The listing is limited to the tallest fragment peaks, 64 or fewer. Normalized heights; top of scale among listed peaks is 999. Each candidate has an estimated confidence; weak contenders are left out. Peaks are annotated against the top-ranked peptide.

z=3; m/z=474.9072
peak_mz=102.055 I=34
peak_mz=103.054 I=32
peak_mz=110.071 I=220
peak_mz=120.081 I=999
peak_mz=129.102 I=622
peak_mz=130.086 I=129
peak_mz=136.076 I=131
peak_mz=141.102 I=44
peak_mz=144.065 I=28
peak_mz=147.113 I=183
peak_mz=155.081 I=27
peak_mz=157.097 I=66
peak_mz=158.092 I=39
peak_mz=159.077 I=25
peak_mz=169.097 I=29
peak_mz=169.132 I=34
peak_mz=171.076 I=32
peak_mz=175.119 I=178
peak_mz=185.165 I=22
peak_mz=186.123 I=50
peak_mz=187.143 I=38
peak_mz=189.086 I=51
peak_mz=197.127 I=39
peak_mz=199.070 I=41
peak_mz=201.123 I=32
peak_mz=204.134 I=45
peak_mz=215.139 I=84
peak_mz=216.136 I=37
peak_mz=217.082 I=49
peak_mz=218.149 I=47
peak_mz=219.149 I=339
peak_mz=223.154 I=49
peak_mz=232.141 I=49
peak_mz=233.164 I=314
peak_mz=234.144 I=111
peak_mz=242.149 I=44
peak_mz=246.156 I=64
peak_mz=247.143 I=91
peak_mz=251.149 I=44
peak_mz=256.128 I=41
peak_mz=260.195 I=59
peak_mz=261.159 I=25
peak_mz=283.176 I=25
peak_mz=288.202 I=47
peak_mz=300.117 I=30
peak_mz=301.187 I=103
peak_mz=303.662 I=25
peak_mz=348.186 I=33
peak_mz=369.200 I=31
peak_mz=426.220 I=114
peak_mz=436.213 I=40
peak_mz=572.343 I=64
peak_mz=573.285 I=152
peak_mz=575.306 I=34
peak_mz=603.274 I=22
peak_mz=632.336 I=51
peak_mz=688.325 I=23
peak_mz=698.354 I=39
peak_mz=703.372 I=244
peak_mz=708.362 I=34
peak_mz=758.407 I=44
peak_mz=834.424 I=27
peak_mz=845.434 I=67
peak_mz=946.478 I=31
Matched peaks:
175.119  y1 +R
232.141  y2 +G
369.200  y3 +H
426.220  y4 +G
573.285  y5 +F
758.407  y6 +K(cam)
845.434  y7 +S
946.478  y8 +T
261.159  b2 +FI
158.092  y1-NH3
233.164  a2
348.186  a3
110.071  immonium H
120.081  immonium F
Top hit: FIDTTSK(cam)FGHGR [0.90]
PTMs: carbamidomethylation on K7 | Elemental formula: C63H95N19O19 | Calculated monoisotopic mass: 1421.7052 Da | Precursor error: -3.8 ppm | Measured neutral mass: 1421.700 Da

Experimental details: The study covers Caenorhabditis elegans and Homo sapiens. Enzymatic digestion was performed using trypsin. Mass spectrometer: Q Exactive HF. Fragmentation method: HCD.